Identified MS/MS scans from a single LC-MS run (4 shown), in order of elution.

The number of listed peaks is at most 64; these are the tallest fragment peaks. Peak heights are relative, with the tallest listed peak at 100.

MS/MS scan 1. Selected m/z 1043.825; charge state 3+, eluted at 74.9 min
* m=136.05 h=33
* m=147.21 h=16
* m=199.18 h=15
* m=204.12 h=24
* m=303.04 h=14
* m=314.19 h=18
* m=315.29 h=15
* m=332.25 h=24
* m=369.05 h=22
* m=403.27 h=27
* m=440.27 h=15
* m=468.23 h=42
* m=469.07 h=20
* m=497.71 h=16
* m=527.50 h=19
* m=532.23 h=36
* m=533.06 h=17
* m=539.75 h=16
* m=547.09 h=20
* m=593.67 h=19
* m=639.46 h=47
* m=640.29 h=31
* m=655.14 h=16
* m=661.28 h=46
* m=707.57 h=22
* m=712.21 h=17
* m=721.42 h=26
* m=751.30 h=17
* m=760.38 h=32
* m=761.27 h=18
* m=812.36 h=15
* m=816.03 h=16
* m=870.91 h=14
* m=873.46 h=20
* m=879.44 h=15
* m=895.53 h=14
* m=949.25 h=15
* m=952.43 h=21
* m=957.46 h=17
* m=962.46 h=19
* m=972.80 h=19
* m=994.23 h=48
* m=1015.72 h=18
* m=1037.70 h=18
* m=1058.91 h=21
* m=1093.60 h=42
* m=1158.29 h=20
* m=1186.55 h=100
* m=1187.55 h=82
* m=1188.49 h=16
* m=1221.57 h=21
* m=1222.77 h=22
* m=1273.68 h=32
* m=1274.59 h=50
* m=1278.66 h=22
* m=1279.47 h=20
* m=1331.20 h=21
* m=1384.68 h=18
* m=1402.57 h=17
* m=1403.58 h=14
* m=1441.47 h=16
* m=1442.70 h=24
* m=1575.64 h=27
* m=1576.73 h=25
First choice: SSGHVPDAQDVQGYISSQSPESIVEEAQGK
Conf.: near certain
Elemental formula: C131H205N37O52 | Stretches of unproven order: S1-H4, P6-A8, S16-Q18, P20-S22
Peak labels:
* m=136.05 h=33 = Imm-Y
* m=147.21 h=16 = y1
* m=199.18 h=15 = ?
* m=204.12 h=24 = y2
* m=303.04 h=14 = ?
* m=314.19 h=18 = y3-H2O
* m=315.29 h=15 = ?
* m=332.25 h=24 = y3
* m=369.05 h=22 = b4
* m=403.27 h=27 = y4
* m=440.27 h=15 = b9²⁺ or a5
* m=468.23 h=42 = b5
* m=469.07 h=20 = ?
* m=497.71 h=16 = b10²⁺
* m=527.50 h=19 = ?
* m=532.23 h=36 = y5
* m=533.06 h=17 = y5 13C
* m=539.75 h=16 = ?
* m=547.09 h=20 = ?
* m=593.67 h=19 = ?
* m=639.46 h=47 = ?
* m=640.29 h=31 = ?
* m=655.14 h=16 = ?
* m=661.28 h=46 = y6
* m=707.57 h=22 = ?
* m=712.21 h=17 = ?
* m=721.42 h=26 = b14²⁺
* m=751.30 h=17 = b8
* m=760.38 h=32 = y7
* m=761.27 h=18 = y7 13C
* m=812.36 h=15 = b16-H2O²⁺
* m=816.03 h=16 = ?
* m=870.91 h=14 = ?
* m=873.46 h=20 = y8
* m=879.44 h=15 = b9
* m=895.53 h=14 = ?
* m=949.25 h=15 = ?
* m=952.43 h=21 = ?
* m=957.46 h=17 = ?
* m=962.46 h=19 = ?
* m=972.80 h=19 = b19²⁺
* m=994.23 h=48 = b10
* m=1015.72 h=18 = ?
* m=1037.70 h=18 = ?
* m=1058.91 h=21 = ?
* m=1093.60 h=42 = b11
* m=1158.29 h=20 = ?
* m=1186.55 h=100 = y11
* m=1187.55 h=82 = y11 13C
* m=1188.49 h=16 = ?
* m=1221.57 h=21 = b12
* m=1222.77 h=22 = ?
* m=1273.68 h=32 = y12
* m=1274.59 h=50 = ?
* m=1278.66 h=22 = b13
* m=1279.47 h=20 = b13 13C
* m=1331.20 h=21 = ?
* m=1384.68 h=18 = y13-NH3
* m=1402.57 h=17 = ?
* m=1403.58 h=14 = ?
* m=1441.47 h=16 = b14 or y27-NH3²⁺
* m=1442.70 h=24 = ?
* m=1575.64 h=27 = y15
* m=1576.73 h=25 = y15 13C

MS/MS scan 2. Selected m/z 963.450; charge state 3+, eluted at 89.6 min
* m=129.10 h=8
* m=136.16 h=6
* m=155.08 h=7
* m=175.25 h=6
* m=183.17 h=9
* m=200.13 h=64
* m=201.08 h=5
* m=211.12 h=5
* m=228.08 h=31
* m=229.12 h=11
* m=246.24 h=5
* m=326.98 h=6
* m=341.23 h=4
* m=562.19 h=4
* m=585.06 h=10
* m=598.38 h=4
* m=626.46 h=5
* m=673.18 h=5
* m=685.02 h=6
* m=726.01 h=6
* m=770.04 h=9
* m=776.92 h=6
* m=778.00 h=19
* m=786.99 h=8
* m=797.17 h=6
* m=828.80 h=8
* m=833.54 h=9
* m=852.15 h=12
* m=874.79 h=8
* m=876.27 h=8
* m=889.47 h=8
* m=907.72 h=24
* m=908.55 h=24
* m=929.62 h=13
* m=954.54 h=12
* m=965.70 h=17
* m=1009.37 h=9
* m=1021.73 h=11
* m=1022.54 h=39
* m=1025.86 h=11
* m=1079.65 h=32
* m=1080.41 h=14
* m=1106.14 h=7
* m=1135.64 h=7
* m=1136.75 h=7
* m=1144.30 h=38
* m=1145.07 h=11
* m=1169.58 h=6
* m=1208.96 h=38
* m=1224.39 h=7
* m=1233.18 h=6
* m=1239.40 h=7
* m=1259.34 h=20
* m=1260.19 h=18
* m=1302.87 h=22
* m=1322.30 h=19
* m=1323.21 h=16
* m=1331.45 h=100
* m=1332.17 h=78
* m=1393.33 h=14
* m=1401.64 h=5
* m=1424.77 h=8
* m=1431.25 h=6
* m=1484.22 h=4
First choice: NLGSTEEDLDFLRDQFTTSEVNMAR
Conf.: near certain
Elemental formula: C121H190N34O46S | Stretches of unproven order: N1-L2, D8-L9, D10-L12, R13-A24
Peak labels:
* m=129.10 h=8 = ?
* m=136.16 h=6 = ?
* m=155.08 h=7 = ?
* m=175.25 h=6 = y1
* m=183.17 h=9 = ?
* m=200.13 h=64 = a2
* m=201.08 h=5 = ?
* m=211.12 h=5 = b2-NH3
* m=228.08 h=31 = b2
* m=229.12 h=11 = ?
* m=246.24 h=5 = ?
* m=326.98 h=6 = ?
* m=341.23 h=4 = ?
* m=562.19 h=4 = ?
* m=585.06 h=10 = ?
* m=598.38 h=4 = ?
* m=626.46 h=5 = ?
* m=673.18 h=5 = ?
* m=685.02 h=6 = ?
* m=726.01 h=6 = ?
* m=770.04 h=9 = ?
* m=776.92 h=6 = ?
* m=778.00 h=19 = y13²⁺
* m=786.99 h=8 = ?
* m=797.17 h=6 = ?
* m=828.80 h=8 = ?
* m=833.54 h=9 = ?
* m=852.15 h=12 = ?
* m=874.79 h=8 = ?
* m=876.27 h=8 = ?
* m=889.47 h=8 = y8-H2O
* m=907.72 h=24 = y15²⁺ or y8
* m=908.55 h=24 = ?
* m=929.62 h=13 = ?
* m=954.54 h=12 = ?
* m=965.70 h=17 = y16²⁺
* m=1009.37 h=9 = ?
* m=1021.73 h=11 = ?
* m=1022.54 h=39 = ?
* m=1025.86 h=11 = ?
* m=1079.65 h=32 = y18²⁺
* m=1080.41 h=14 = ?
* m=1106.14 h=7 = ?
* m=1135.64 h=7 = ?
* m=1136.75 h=7 = ?
* m=1144.30 h=38 = y19²⁺
* m=1145.07 h=11 = ?
* m=1169.58 h=6 = ?
* m=1208.96 h=38 = y20²⁺
* m=1224.39 h=7 = ?
* m=1233.18 h=6 = ?
* m=1239.40 h=7 = ?
* m=1259.34 h=20 = y21²⁺
* m=1260.19 h=18 = ?
* m=1302.87 h=22 = y22²⁺
* m=1322.30 h=19 = b23²⁺ or y23-H2O²⁺
* m=1323.21 h=16 = ?
* m=1331.45 h=100 = y23²⁺
* m=1332.17 h=78 = ?
* m=1393.33 h=14 = ?
* m=1401.64 h=5 = ?
* m=1424.77 h=8 = ?
* m=1431.25 h=6 = ?
* m=1484.22 h=4 = ?

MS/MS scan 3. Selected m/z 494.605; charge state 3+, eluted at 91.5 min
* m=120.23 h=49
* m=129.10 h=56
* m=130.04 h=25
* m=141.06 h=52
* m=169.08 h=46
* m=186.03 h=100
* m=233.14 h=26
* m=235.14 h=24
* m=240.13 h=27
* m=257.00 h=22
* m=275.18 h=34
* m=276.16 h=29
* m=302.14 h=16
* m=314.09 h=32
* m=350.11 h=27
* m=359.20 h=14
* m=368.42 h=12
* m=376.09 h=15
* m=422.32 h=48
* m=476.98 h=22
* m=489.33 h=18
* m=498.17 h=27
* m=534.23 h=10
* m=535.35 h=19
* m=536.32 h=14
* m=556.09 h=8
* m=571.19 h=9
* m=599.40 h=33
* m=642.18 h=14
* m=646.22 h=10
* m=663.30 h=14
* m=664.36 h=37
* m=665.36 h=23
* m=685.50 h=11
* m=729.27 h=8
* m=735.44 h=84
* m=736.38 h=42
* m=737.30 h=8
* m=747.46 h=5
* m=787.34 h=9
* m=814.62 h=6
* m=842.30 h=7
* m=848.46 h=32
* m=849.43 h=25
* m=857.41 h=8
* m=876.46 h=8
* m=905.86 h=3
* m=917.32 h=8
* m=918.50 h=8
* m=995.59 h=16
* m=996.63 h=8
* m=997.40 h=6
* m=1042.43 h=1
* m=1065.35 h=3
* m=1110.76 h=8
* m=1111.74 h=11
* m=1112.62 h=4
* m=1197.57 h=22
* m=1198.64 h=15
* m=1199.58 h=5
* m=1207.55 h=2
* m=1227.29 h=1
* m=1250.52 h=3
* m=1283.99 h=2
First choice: ANVSDFLAEIFKK
Conf.: near certain
Elemental formula: C69H108N16O20 | Stretches of unproven order: A1-N2
Peak labels:
* m=120.23 h=49 = Imm-F
* m=129.10 h=56 = y1-H2O
* m=130.04 h=25 = ?
* m=141.06 h=52 = ?
* m=169.08 h=46 = ?
* m=186.03 h=100 = b2
* m=233.14 h=26 = ?
* m=235.14 h=24 = ?
* m=240.13 h=27 = ?
* m=257.00 h=22 = ?
* m=275.18 h=34 = y2
* m=276.16 h=29 = ?
* m=302.14 h=16 = ?
* m=314.09 h=32 = ?
* m=350.11 h=27 = ?
* m=359.20 h=14 = y6-H2O²⁺
* m=368.42 h=12 = y6²⁺
* m=376.09 h=15 = ?
* m=422.32 h=48 = y3
* m=476.98 h=22 = ?
* m=489.33 h=18 = ?
* m=498.17 h=27 = y8²⁺
* m=534.23 h=10 = ?
* m=535.35 h=19 = y4
* m=536.32 h=14 = ?
* m=556.09 h=8 = y9²⁺
* m=571.19 h=9 = ?
* m=599.40 h=33 = y10²⁺
* m=642.18 h=14 = ?
* m=646.22 h=10 = ?
* m=663.30 h=14 = ?
* m=664.36 h=37 = y5
* m=665.36 h=23 = ?
* m=685.50 h=11 = ?
* m=729.27 h=8 = b7-H2O
* m=735.44 h=84 = y6
* m=736.38 h=42 = y6 13C
* m=737.30 h=8 = ?
* m=747.46 h=5 = b7
* m=787.34 h=9 = ?
* m=814.62 h=6 = ?
* m=842.30 h=7 = ?
* m=848.46 h=32 = y7
* m=849.43 h=25 = ?
* m=857.41 h=8 = ?
* m=876.46 h=8 = ?
* m=905.86 h=3 = ?
* m=917.32 h=8 = ?
* m=918.50 h=8 = ?
* m=995.59 h=16 = y8
* m=996.63 h=8 = y8 13C
* m=997.40 h=6 = ?
* m=1042.43 h=1 = b10-H2O
* m=1065.35 h=3 = ?
* m=1110.76 h=8 = ?
* m=1111.74 h=11 = ?
* m=1112.62 h=4 = ?
* m=1197.57 h=22 = y10
* m=1198.64 h=15 = y10 13C
* m=1199.58 h=5 = ?
* m=1207.55 h=2 = b11
* m=1227.29 h=1 = ?
* m=1250.52 h=3 = ?
* m=1283.99 h=2 = ?

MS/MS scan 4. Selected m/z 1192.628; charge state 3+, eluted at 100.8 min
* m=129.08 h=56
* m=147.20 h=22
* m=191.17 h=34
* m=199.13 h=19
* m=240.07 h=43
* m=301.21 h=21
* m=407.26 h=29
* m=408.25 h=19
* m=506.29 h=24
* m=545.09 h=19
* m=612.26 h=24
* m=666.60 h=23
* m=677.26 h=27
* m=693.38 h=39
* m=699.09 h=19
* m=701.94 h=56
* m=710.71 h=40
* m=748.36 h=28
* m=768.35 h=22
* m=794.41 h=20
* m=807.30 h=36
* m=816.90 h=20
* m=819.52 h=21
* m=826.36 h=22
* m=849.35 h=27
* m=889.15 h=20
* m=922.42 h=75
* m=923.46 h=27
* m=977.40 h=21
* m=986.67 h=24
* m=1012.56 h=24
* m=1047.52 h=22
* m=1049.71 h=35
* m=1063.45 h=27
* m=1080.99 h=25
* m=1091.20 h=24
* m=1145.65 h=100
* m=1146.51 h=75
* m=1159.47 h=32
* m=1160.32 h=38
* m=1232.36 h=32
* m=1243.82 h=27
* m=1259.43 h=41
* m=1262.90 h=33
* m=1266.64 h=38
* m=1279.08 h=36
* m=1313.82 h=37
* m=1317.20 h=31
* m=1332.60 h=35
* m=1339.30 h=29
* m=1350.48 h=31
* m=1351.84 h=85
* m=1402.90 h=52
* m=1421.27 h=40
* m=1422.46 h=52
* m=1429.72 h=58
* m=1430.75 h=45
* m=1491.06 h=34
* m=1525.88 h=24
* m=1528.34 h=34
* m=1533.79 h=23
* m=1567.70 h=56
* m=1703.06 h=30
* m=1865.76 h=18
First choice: FAAEEFKVPAATSAIITNDGIGLNPAQTAGNVFLK
Conf.: very likely
Elemental formula: C162H255N41O50 | Stretches of unproven order: F1-V8, A11-A14, I16-I21, G22-L23, P25-A26, G30-N31, F33-L34
Peak labels:
* m=129.08 h=56 = y1-H2O
* m=147.20 h=22 = y1
* m=191.17 h=34 = a2
* m=199.13 h=19 = ?
* m=240.07 h=43 = ?
* m=301.21 h=21 = ?
* m=407.26 h=29 = y3
* m=408.25 h=19 = ?
* m=506.29 h=24 = y4
* m=545.09 h=19 = ?
* m=612.26 h=24 = ?
* m=666.60 h=23 = ?
* m=677.26 h=27 = y6
* m=693.38 h=39 = ?
* m=699.09 h=19 = ?
* m=701.94 h=56 = ?
* m=710.71 h=40 = b14²⁺
* m=748.36 h=28 = y7
* m=768.35 h=22 = ?
* m=794.41 h=20 = ?
* m=807.30 h=36 = ?
* m=816.90 h=20 = ?
* m=819.52 h=21 = ?
* m=826.36 h=22 = ?
* m=849.35 h=27 = y8
* m=889.15 h=20 = ?
* m=922.42 h=75 = b8
* m=923.46 h=27 = b8 13C
* m=977.40 h=21 = y9
* m=986.67 h=24 = ?
* m=1012.56 h=24 = ?
* m=1047.52 h=22 = y31-H2O³⁺ or y31-NH3³⁺
* m=1049.71 h=35 = ?
* m=1063.45 h=27 = ?
* m=1080.99 h=25 = ?
* m=1091.20 h=24 = ?
* m=1145.65 h=100 = y11
* m=1146.51 h=75 = y11 13C
* m=1159.47 h=32 = b23²⁺
* m=1160.32 h=38 = ?
* m=1232.36 h=32 = ?
* m=1243.82 h=27 = y25²⁺
* m=1259.43 h=41 = y12
* m=1262.90 h=33 = ?
* m=1266.64 h=38 = ?
* m=1279.08 h=36 = y26²⁺
* m=1313.82 h=37 = ?
* m=1317.20 h=31 = ?
* m=1332.60 h=35 = b13-NH3
* m=1339.30 h=29 = ?
* m=1350.48 h=31 = ?
* m=1351.84 h=85 = ?
* m=1402.90 h=52 = ?
* m=1421.27 h=40 = ?
* m=1422.46 h=52 = ?
* m=1429.72 h=58 = y14
* m=1430.75 h=45 = y14 13C
* m=1491.06 h=34 = ?
* m=1525.88 h=24 = y15-NH3
* m=1528.34 h=34 = ?
* m=1533.79 h=23 = b15
* m=1567.70 h=56 = ?
* m=1703.06 h=30 = ?
* m=1865.76 h=18 = ?

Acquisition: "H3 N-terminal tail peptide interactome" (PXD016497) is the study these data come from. This sample is of Xenopus laevis origin. The sample: material: egg extract; extract: biotinylated H3.3 N-terminal tail peptide pull-down, streptavidin beads. Proteins were proteolysed with trypsin. Setup: Orbitrap Fusion, HCD. Low-resolution MS/MS; allow 0.5 m/z on fragment masses.